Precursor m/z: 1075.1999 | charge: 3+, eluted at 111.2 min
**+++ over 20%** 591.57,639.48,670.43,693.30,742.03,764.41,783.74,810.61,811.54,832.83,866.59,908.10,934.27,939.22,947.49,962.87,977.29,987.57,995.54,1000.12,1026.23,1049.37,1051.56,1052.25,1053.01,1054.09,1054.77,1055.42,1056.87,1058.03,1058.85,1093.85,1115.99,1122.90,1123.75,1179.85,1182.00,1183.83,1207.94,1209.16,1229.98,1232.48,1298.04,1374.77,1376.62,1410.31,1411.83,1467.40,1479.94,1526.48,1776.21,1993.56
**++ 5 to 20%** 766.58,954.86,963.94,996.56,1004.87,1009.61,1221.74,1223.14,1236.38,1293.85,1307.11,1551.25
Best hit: (+57.02)-THTQDAVPLTLGQEFSGYVQQVQYAMVR 25%; or TH(+57.02)TQDAVPLTLGQEFSGYVQQVQYAMVR 5%
Annotated peaks under the best match:
639.48: y(5)+
693.30: y(11)++ or b(6)-H2O+
810.61: b(7)+
811.54: b(7)+ isotope
866.59: y(7)+
995.54: y(17)++
1051.56: b(19)++
1093.85: y(19)-H2O++ or a(10)+
1115.99: b(20)++
1122.90: y(9)+
1123.75: y(9)+ isotope
1179.85: b(21)++
1207.94: y(21)++
1221.74: y(10)+
1374.77: b(24)++
1410.31: b(25)++

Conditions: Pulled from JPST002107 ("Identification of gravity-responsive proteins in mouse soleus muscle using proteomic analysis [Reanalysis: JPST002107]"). Derived from Mus musculus. Sample details: strain: C57BL/6J; material: soleus muscle; treatment: hypergravity. Protease used: trypsin. The mass spectrometer was LTQ Orbitrap Elite. Fragment m/z values are accurate only to about 0.5.